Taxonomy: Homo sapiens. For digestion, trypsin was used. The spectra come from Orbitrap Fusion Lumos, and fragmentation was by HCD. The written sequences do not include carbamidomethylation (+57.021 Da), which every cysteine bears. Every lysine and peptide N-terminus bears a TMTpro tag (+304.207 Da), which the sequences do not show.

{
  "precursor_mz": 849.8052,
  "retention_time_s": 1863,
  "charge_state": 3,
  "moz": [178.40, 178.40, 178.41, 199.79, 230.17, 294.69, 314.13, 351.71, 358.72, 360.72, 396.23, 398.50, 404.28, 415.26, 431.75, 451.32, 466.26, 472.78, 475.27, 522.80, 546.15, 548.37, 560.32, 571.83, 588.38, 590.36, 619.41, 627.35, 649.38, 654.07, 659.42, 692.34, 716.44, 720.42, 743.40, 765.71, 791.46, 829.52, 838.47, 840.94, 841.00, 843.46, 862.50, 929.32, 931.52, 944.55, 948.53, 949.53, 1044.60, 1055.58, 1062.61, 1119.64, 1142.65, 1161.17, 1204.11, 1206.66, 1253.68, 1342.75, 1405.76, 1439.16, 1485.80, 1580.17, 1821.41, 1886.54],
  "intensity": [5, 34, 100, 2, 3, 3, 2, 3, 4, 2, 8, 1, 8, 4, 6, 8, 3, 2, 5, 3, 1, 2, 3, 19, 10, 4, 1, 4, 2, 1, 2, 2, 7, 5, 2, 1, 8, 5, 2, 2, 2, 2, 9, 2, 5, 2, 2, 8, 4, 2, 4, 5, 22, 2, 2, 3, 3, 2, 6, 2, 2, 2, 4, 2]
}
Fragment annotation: 294.69 is y2++, 314.13 is internal-PTD, 358.72 is y4++, 404.28 is b1, 415.26 is y5++, 451.32 is y1, 472.78 is y6++, 571.83 is y8++, 588.38 is y2, 627.35 is y9-NH3++, 649.38 is b4, 659.42 is y3, 716.44 is y4, 720.42 is b5, 743.40 is y12++, 791.46 is b6, 829.52 is y5, 843.46 is y14++, 862.50 is b7, 931.52 is b8-H2O, 944.55 is y6, 949.53 is b8, 1044.60 is b9-H2O, 1062.61 is b9, 1119.64 is b10, 1142.65 is y8, 1206.66 is b11, 1253.68 is y9-NH3, 1405.76 is b13, 1485.80 is y12
Proposed sequence: VSGTAAASLGSAQPTDLGAHK - 99%
PTMs: only the fixed ones | Elemental formula: C97[13C]14H185N27[15N]4O36 | Precursor mass error: -0.5 ppm | From protein: Interferon regulatory factor 2-binding protein 2 (IRF2BP2, Q7Z5L9) | Location: 216-236 | Protein's organism: Homo sapiens | Neutral mass: 2546.394 Da | Cleavage: one end was not made by the enzyme | Residues whose order the peaks leave open: S2-T4, A12-Q13, P14-T15